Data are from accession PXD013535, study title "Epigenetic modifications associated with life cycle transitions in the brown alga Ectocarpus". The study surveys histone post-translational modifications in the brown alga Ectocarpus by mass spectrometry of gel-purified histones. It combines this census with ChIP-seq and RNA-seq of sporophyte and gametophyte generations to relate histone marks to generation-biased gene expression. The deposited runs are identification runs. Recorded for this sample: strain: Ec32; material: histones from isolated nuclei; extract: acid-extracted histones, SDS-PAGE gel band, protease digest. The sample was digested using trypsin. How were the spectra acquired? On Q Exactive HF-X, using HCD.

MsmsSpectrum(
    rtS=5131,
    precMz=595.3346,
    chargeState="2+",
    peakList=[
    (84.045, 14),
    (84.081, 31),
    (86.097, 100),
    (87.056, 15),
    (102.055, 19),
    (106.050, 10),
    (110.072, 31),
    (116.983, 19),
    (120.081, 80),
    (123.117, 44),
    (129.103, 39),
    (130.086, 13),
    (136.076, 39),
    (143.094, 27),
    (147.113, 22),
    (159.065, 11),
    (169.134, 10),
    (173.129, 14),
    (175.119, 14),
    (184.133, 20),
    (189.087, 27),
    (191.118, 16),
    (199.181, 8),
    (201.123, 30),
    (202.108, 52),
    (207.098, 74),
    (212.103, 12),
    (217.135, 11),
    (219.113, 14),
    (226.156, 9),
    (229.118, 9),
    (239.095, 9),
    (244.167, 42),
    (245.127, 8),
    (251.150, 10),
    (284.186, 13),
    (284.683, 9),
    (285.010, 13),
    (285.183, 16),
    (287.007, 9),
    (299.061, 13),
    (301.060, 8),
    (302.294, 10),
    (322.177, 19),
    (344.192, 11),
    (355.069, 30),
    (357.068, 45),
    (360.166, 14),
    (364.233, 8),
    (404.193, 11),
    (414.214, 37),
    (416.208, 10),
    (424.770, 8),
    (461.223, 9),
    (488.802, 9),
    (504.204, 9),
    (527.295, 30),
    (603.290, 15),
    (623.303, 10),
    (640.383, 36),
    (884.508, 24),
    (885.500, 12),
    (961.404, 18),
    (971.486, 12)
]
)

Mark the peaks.
106.050 y(1); 207.098 y(2); 414.214 b(3); 527.295 b(4); 640.383 b(5); 884.508 b(7); 189.087 y(2)-H2O; 364.233 int(LHL); 86.097 immonium L/I; 110.072 immonium H; 120.081 immonium F; 136.076 immonium Y

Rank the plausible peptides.
YLHLLPFVTS (confidence 99%)